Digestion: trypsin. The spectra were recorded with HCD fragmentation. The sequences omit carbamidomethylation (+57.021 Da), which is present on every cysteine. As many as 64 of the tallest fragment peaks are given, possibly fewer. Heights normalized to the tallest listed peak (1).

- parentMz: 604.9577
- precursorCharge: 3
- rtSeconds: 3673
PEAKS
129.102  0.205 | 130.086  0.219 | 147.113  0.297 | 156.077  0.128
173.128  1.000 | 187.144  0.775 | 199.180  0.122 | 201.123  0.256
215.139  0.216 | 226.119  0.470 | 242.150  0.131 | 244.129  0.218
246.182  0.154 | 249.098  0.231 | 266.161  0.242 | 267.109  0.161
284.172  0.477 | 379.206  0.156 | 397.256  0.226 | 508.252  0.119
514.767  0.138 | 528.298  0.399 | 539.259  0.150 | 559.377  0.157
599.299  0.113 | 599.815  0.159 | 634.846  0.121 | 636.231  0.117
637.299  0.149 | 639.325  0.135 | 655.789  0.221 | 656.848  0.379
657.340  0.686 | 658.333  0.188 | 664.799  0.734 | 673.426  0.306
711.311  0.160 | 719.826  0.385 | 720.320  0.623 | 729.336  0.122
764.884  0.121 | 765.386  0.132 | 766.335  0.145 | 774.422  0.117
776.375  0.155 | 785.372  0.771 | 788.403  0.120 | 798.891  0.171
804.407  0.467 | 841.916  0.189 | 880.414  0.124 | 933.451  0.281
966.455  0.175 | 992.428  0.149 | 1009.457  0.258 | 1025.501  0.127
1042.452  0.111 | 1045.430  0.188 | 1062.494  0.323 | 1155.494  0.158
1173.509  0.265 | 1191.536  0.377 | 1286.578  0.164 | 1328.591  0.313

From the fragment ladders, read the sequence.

With m/z 604.9577 and charge 3+, the precursor has a neutral mass of 1811.851 Da.

Reading from the C-terminal end, the y series starts at water plus a proton (19.018):
y1 147.113: +128.095 = K
y2 284.172: +137.059 = H
y3 397.256: +113.084 = L/I
y4 528.298: +131.042 = M
y5 657.340: +129.042 = E
y6 804.407: +147.067 = F
y7 933.451: +129.044 = E
y8 1062.494: +129.043 = E
y9 1191.536: +129.042 = E
y10 1328.591: +137.055 = H
Last y ion to whole peptide (MH+): 484.27 = unidentified residues

b-ion series, N-terminus onward, starting at 1.007 (a proton):
b2 244.129: +243.122 = a gap that may be D + K, or R + S (this step gives no order)
b 880.414: +636.285 = unidentified residues
b 1009.457: +129.043 = E

b 244.129 plus y 1328.591 differs from the neutral mass plus two protons by 241.15 = a gap that may be L/I + Q (this step gives no order)

These singly charged ions give only part of the sequence: <gap 243.122><gap 241.15>HEEEFEMLHK. L is written for L/I.

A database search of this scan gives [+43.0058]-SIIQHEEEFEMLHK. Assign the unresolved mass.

[+43.0058]-SI weighs 243.122, for the gap of 243.122.
IQ weighs 241.143, for the gap of 241.15.
Whole peptide: calculated 1811.851 Da, measured 1811.851.

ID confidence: almost certain, 99%
Fragment annotation:
y12++	785.372
y10++	664.799
y5+	657.340
y11-NH3++	720.320
y2+	284.172
b2-H2O+	226.119
y6+	804.407
y4+	528.298
y11-H2O++	719.826
y9+	1191.536
y8+	1062.494
y10+	1328.591
y1+	147.113
y7+	933.451
b8+	1009.457
y2-H2O+	266.161
int. HE-H2O	249.098
y3+	397.256
y10-H2O++	655.789
y1-NH3+	130.086
b2+	244.129
y1-H2O+	129.102
y13++	841.916
int. HE	267.109
int. IQH	379.206
y12-H2O++	776.375
b8-NH3+	992.428
y5-H2O+	639.325
int. IQ	242.150
b7+	880.414
int. IQHE	508.252